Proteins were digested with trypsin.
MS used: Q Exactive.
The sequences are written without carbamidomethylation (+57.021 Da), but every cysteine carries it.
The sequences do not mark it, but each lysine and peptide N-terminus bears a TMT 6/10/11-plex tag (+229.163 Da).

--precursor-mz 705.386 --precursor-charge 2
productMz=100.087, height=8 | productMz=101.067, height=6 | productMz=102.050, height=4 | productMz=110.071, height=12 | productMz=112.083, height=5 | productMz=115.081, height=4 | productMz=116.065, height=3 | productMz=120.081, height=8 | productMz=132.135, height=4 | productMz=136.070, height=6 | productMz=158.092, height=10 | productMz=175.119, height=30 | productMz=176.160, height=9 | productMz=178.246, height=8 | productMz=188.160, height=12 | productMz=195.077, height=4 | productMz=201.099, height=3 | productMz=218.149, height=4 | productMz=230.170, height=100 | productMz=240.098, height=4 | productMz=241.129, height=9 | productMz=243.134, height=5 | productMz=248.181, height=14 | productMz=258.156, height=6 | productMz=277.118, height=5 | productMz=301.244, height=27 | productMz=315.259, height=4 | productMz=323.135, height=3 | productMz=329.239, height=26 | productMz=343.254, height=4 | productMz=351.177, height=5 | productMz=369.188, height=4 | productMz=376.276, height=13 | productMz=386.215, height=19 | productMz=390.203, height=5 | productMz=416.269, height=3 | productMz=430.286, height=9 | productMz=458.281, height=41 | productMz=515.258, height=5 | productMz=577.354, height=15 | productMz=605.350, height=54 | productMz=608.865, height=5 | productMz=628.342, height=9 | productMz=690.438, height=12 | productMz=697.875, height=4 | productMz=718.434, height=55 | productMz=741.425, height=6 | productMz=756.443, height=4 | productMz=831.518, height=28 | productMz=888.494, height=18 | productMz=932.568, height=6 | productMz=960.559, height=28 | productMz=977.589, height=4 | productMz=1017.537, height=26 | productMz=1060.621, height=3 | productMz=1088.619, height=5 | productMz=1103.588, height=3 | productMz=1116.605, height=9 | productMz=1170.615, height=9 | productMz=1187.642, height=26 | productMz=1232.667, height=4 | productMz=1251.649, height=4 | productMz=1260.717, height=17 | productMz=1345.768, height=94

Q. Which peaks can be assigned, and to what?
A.
  175.12 y1+
  329.24 b1+
  458.28 b2+
  605.35 b3+
  718.43 b4+
  831.52 b5+
  960.56 b6+
  1088.62 b7+
  158.09 y1-NH3+
  258.16 y2-CH4SO+
  386.22 y3-CH4SO+
  515.26 y4-CH4SO+
  628.34 y5-CH4SO+
  741.43 y6-CH4SO+
  888.49 y7-CH4SO+
  1017.54 y8-CH4SO+
  301.24 a1+
  430.29 a2+
  577.35 a3+
  690.44 a4+
  932.57 a6+
  1060.62 a7+
  390.20 internal EFI
  120.08 imm(F)
  230.17 tag ion

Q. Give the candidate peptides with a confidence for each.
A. VEFILEQM[Oxidation]R (99%)